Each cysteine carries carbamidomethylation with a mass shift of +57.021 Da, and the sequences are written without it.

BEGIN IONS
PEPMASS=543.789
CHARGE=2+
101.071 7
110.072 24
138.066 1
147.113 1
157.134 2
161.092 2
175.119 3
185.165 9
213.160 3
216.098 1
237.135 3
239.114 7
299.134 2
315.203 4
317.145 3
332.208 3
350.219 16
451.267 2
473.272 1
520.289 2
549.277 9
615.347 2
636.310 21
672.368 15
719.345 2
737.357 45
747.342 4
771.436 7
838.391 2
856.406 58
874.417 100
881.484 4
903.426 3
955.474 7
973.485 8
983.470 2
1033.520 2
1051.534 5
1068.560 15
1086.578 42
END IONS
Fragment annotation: y1 +R at 175.119, y4 +PNY at 549.277, y5 +S at 636.310, y6 +T at 737.357, y7 +H at 874.417, y8 +V at 973.485, b2 +LV at 213.160, b3 +H at 350.219, b4 +T at 451.267, y6-H2O at 719.345, y7-H2O at 856.406, y8-H2O at 955.474, b3-H2O at 332.208, b5-H2O at 520.289, a2 at 185.165, int(VH) at 237.135, int(HT) at 239.114, int(SPN) at 299.134, imm H at 110.072
Ranking:
#1 LVHTSPNYR 0.99
Mods: none
Formula: C48H75N15O14
Theoretical neutral mass: 1085.5618 Da
Share of listed intensity explained: 72%
Bond coverage: 6 of 8
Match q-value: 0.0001
Observed mass: 1085.563 Da

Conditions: The material is from Homo sapiens. Experimental condition: strain: HCT116; material: cells; treatment: DSP crosslinking; extract: immunoprecipitation, on-bead tryptic digest. For digestion, trypsin was used. Spectra from Q Exactive Plus. Fragments with a clear isotope pattern were recalculated as singly charged ions.